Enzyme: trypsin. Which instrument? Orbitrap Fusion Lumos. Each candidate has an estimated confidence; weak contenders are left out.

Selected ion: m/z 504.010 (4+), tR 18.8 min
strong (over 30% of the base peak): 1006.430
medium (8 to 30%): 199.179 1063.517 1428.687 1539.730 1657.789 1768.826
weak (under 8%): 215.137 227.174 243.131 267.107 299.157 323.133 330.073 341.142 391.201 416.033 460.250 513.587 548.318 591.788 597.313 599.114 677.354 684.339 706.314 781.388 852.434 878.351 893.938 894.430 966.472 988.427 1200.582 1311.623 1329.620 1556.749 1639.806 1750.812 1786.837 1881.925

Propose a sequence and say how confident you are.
{"IIETQVEHPNAPSHSTPR": "high"}

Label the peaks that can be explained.
y4 (460.250), y5 (597.313), y5 2+ (299.157), y6 (684.339), y7 (781.388), y7 2+ (391.201), y8 (852.434), y9 (966.472), y10 (1063.517), y11 (1200.582), y12 (1329.620), y13 (1428.687), y14 (1556.749), y15 (1657.789), y16 (1786.837), b2 (227.174), y11-H2O 2+ (591.788), y12-H2O (1311.623), y14-NH3 (1539.730), y15-H2O (1639.806), y16-H2O (1768.826), y17-H2O (1881.925), a2 (199.179), int. IE-CO (215.137), int. IE (243.131), int. EH (267.107)

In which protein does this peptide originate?
Uncharacterized protein, isoform T (CG3950, M9PDW8), residues 644 to 661 (not unique: other genes encoding it, 2).

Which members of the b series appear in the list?
b2.

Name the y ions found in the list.
y4, y5, y6, y7, y8, y9, y10, y11, y12, y13, y14, y15 and y16.

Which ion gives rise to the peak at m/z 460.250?
m/z 460.250 is y4: the last 4 residues (STPR), charge 1+.